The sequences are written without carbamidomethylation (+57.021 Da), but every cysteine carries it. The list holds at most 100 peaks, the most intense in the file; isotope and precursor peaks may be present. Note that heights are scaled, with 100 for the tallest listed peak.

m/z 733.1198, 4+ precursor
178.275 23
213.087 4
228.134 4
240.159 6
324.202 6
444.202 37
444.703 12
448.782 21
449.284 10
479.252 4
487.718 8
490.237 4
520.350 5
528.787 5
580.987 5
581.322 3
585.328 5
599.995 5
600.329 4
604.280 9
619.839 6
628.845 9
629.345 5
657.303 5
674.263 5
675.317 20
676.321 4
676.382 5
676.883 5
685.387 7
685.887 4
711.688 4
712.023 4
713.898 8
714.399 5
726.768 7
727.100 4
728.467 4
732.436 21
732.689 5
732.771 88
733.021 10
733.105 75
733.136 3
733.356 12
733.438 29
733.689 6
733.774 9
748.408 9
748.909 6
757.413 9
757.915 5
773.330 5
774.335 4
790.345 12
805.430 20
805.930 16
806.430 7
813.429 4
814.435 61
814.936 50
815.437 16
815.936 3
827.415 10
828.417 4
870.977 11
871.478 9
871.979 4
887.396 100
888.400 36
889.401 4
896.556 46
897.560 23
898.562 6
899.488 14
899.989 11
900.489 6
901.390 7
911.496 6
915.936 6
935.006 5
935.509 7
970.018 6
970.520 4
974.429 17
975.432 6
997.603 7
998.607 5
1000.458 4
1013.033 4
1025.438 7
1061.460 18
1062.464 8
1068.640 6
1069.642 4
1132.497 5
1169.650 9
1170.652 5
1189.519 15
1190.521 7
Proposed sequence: KISFLACHVISIGSNIGASSPDANSNNR [confident]
Chemical formula: C123H201N39O42S
Share of listed intensity explained: 58%
Bonds covered: 17 of 27
Protein match: DNA replication licensing factor MCM6 (MCM6, P53091)
Taxon: Saccharomyces cerevisiae
Observed mass: 2928.450 Da
Peptide ends: one end was not made by the enzyme
Peak annotations:
490.24,y4
604.28,y5
675.32,y6
790.35,y7
887.40,y8
444.20,y8(2+)
974.43,y9
487.72,y9(2+)
1061.46,y10
1132.50,y11
1189.52,y12
479.25,b8(2+)
528.79,b9(2+)
1169.65,b10
585.33,b10(2+)
628.85,b11(2+)
685.39,b12(2+)
713.90,b13(2+)
757.41,b14(2+)
814.44,b15(2+)
870.98,b16(2+)
580.99,b16(3+)
899.49,b17(2+)
600.00,b17(3+)
935.01,b18(2+)
657.30,y6-H2O
619.84,b11-H2O(2+)
676.38,b12-H2O(2+)
748.41,b14-H2O(2+)
805.43,b15-H2O(2+)
970.02,b19-NH3(2+)
1013.03,b20-H2O(2+)
213.09,int(PD)
228.13,int(NI)
444.70,y8(2+) M+1
581.32,b16(3+) M+1
600.33,b17(3+) M+1
629.35,b11(2+) M+1
676.32,y6 M+1
676.88,b12-H2O(2+) M+1
685.89,b12(2+) M+1
714.40,b13(2+) M+1
748.91,b14-H2O(2+) M+1
757.92,b14(2+) M+1
805.93,b15-H2O(2+) M+1
806.43,b15-H2O(2+) M+2
814.94,b15(2+) M+1
815.44,b15(2+) M+2
815.94,b15(2+) M+3
871.48,b16(2+) M+1
871.98,b16(2+) M+2
888.40,y8 M+1
889.40,y8 M+2
899.99,b17(2+) M+1
900.49,b17(2+) M+2
935.51,b18(2+) M+1
970.52,b19-NH3(2+) M+1
975.43,y9 M+1
1062.46,y10 M+1
1170.65,b10 M+1
1190.52,y12 M+1

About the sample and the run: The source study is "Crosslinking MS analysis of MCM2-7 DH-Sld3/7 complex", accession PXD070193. Biological source: Saccharomyces cerevisiae. Sample details: run type: fraction series; material: purified MCM2-7 double hexamer-Sld3/Sld7 protein complex; treatment: BS3 crosslinking; dose: 5 mM BS3; extract: tryptic peptides, size exclusion enriched crosslinked peptides; fraction: SEC fraction 8. The sample was digested using trypsin. The measurements were made on Orbitrap Fusion Lumos.